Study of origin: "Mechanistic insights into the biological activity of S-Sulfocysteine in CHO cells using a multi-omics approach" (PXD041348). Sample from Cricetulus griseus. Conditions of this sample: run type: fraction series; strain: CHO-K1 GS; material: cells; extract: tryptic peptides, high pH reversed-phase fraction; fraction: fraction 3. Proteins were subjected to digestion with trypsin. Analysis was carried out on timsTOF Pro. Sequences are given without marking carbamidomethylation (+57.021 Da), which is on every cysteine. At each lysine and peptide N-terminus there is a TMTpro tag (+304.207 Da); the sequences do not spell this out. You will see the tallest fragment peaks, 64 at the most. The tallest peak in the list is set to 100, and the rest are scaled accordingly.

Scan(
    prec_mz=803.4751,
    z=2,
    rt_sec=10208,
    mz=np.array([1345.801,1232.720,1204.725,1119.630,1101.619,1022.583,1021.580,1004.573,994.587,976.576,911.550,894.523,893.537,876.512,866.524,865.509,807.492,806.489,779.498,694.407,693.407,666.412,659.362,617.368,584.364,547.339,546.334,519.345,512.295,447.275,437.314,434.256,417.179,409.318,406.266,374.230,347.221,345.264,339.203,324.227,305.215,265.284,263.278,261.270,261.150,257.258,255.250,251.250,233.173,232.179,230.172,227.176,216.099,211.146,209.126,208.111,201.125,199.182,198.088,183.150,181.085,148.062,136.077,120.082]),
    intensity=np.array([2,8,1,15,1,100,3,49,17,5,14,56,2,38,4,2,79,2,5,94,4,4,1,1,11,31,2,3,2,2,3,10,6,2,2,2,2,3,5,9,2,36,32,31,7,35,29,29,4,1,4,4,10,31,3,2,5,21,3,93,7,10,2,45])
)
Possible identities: {"EIFLSQPILLE": "very strong, 99%"}
Mass error: +0.4 ppm; Explained intensity: 62%; Bond coverage: 10 of 10; Neutral mass: 1604.936 Da; Residues whose order the peaks leave open: none
Annotation: Imm-F 120.082, y1 148.062, SQ-H2O internal 198.088, IL-CO internal 199.182, LS internal 201.125, SQ internal 216.099, IL internal 227.176, tag ion 305.215, PIL internal 324.227, QPI internal 339.203, y3 374.230, b1 434.256, PILL internal 437.314, a2 519.345, b2 547.339, y5 584.364, a3 666.412, b3 694.407, a4 779.498, b4 807.492, a5 866.524, b5-H2O 876.512, b5 894.523, a6 994.587, b6-H2O 1004.573, b6 1022.583, b7-H2O 1101.619, b7 1119.630, a8 1204.725, b8 1232.720, b9 1345.801